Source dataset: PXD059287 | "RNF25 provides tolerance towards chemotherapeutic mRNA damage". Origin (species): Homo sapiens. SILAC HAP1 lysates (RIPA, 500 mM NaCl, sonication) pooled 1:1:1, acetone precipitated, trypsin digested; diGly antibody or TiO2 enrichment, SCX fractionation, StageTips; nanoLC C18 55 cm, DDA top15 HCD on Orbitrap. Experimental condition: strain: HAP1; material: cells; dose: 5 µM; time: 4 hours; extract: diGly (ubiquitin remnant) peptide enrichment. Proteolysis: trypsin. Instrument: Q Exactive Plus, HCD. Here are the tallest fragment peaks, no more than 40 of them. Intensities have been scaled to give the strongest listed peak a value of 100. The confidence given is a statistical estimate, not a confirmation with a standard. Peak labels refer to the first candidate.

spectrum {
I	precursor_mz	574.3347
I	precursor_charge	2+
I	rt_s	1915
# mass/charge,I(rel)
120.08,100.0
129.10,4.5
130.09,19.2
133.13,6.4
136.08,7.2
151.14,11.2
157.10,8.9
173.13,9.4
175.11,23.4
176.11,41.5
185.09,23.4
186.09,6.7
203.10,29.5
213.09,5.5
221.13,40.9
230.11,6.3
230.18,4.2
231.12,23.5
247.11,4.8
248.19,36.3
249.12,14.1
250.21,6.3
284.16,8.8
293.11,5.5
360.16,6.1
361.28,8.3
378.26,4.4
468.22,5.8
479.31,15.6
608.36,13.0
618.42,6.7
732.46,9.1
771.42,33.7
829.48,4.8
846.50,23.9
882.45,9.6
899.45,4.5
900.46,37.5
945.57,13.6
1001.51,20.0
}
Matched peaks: 151.14 (y1), 248.19 (y2), 361.28 (y3), 618.42 (y6), 732.46 (y7), 846.50 (y8), 945.57 (y9), 203.10 (b2), 900.46 (b9), 133.13 (y1-H2O), 230.18 (y2-H2O), 829.48 (y8-NH3), 185.09 (b2-H2O), 284.16 (b3-H2O), 882.45 (b9-H2O), 175.11 (a2)
Call: TTVNNGTVLPK(+4) (prob. 99%)
Error: +0.2 ppm | Matched intensity: 39% | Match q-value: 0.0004 | From protein: Echinoderm microtubule-associated protein-like 1 (EML1, O00423) | Location: 95-105 | Taxon: Homo sapiens | Measured neutral mass: 1146.655 Da